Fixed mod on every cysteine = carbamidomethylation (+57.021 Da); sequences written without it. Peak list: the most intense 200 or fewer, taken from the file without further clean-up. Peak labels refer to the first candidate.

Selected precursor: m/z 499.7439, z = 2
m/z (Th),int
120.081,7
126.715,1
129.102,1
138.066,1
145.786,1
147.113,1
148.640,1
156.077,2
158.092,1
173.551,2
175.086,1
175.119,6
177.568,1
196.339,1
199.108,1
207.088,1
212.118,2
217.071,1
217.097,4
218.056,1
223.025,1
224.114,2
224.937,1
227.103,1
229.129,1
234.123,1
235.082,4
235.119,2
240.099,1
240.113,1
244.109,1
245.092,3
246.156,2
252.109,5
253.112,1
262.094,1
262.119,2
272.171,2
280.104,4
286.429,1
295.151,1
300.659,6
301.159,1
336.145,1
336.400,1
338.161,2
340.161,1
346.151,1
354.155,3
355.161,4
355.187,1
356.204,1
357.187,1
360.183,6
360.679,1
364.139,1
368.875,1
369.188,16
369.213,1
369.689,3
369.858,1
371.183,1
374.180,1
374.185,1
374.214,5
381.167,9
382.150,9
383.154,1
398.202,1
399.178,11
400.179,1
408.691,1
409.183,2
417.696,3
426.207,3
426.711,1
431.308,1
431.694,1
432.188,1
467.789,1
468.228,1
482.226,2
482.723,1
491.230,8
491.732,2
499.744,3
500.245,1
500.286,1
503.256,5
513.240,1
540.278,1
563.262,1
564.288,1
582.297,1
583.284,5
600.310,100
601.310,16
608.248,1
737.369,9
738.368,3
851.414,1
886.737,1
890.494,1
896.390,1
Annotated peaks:
y1: 175.119
y2: 246.156
y3: 374.214
y4: 503.256
y5: 600.310
y5++: 300.659
y6: 737.369
y6++: 369.188
y7: 851.414
y7++: 426.207
b2: 262.119
b3: 399.178
y1-NH3: 158.092
y2-NH3: 229.129
y3-H2O: 356.204
y3-NH3: 357.187
y5-H2O: 582.297
y5-NH3: 583.284
y6-H2O++: 360.183
y6-NH3++: 360.679
y7-NH3++: 417.696
b2-H2O: 244.109
b2-NH3: 245.092
b3-H2O: 381.167
b3-NH3: 382.150
b5-NH3: 608.248
a2: 234.123
a3: 371.183
parent-NH3++: 491.230
parent++: 499.744
int PE-CO: 199.108
int NH-CO: 224.114
int PE: 227.103
int HP: 235.119
int NH: 252.109
int PEQ: 355.161
imm(F): 120.081
int NH M+1: 253.112
y5++ M+1: 301.159
y6++ M+1: 369.689
b3-NH3 M+1: 383.154
b3 M+1: 400.179
y7++ M+1: 426.711
parent-NH3++ M+1: 491.732
parent++ M+1: 500.245
y5 M+1: 601.310
y6 M+1: 738.368
Match: FNHPEQAR
Posterior probability: 0.99
Chemical formula: C43H63N15O13
Calculated monoisotopic mass: 997.4730 Da
Matched intensity: 81%
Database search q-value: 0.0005
Neutral mass: 997.473 Da
Order taken from the database: none

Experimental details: The sample was digested using trypsin. MS instrument: Orbitrap Fusion.